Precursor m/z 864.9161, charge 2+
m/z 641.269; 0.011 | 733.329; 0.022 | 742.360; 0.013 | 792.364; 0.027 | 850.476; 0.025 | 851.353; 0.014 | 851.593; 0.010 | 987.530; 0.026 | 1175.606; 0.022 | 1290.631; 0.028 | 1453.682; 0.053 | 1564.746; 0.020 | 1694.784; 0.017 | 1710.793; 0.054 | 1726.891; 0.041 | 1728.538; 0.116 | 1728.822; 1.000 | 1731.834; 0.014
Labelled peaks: 733.33 -> b13-H2O++ | 850.48 -> y8 | 987.53 -> y9 | 1175.61 -> y11 | 1290.63 -> y12 | 1453.68 -> y13 | 1564.75 -> y14-NH3 | 1728.82 -> parent
Peptide call: FQYDSTHGKFNGTVK (confidence 0.90)
Modified residues: none; Mass error: -5.3 ppm; Share of listed intensity explained: 79%; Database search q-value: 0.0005; Measured neutral mass: 1727.818 Da

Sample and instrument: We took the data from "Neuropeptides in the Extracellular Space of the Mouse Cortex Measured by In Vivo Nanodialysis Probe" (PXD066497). Sample species: Mus musculus. Neuropeptides in the extracellular space of mouse primary somatosensory cortex were sampled in vivo with a membrane-free silicon nanodialysis probe and analysed by LC-MS (DDA-PASEF discovery, PRM-PASEF targeted). Somatosensory cortex tissue extracts were analysed by DDA to build a spectral library and to compare peptides with local mRNA expression. A protease was not used on the sample before the peptides were measured. Note that the instrument was timsTOF Pro.